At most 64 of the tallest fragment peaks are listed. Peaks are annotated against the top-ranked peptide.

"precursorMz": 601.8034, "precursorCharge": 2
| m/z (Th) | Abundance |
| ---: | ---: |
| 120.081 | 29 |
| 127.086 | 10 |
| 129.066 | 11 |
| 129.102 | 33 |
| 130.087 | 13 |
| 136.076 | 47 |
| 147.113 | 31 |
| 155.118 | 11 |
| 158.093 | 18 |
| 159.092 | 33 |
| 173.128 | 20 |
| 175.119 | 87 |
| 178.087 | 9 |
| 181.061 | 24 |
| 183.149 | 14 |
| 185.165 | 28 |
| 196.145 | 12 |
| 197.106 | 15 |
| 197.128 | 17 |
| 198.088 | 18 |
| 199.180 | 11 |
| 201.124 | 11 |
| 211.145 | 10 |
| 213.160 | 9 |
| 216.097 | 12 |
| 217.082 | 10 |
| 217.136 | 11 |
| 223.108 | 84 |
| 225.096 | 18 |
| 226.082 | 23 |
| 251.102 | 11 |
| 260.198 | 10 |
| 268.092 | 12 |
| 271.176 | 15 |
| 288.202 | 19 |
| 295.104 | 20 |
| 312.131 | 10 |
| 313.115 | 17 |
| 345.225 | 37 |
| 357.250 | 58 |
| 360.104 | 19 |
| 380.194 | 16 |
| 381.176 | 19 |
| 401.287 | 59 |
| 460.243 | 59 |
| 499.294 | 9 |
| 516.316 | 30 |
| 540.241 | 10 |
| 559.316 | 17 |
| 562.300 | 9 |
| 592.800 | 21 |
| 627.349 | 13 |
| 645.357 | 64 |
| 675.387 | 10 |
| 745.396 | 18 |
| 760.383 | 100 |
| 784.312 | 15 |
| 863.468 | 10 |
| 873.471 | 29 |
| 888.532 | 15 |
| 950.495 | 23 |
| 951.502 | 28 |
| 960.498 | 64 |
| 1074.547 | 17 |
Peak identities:
760.383: y6
175.119: y1
645.357: y5
960.498: y8
401.287: y3
516.316: y4
873.471: y7
226.082: b2-NH3
592.800: prec-H2O 2+
173.128: int. SL-CO
360.104: int. DED
288.202: y2
225.096: b2-H2O
158.093: y1-NH3
1074.547: y9
313.115: b3-NH3
271.176: y2-NH3
784.312: b7-H2O
627.349: y5-H2O
201.124: int. SL
312.131: b3-H2O
540.241: b5-H2O
499.294: y4-NH3
Top candidate: QNSLDEDLIR
Probability correct: 99%
Other possibilities: none close
PTMs: none; Monoisotopic mass: 1201.5939 Da; Error: -1.4 ppm; Intensity explained: 44%; Cleavages seen: 9 of 9; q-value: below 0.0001

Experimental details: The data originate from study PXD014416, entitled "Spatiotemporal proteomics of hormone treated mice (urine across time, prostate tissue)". The material is from Mus musculus. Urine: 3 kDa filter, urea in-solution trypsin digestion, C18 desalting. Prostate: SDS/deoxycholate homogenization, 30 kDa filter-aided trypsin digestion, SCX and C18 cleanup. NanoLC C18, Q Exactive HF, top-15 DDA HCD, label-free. Sample conditions: material: prostate; treatment: untreated; time: 8 weeks. Peptides were produced with trypsin as the protease. Acquired with HCD fragmentation.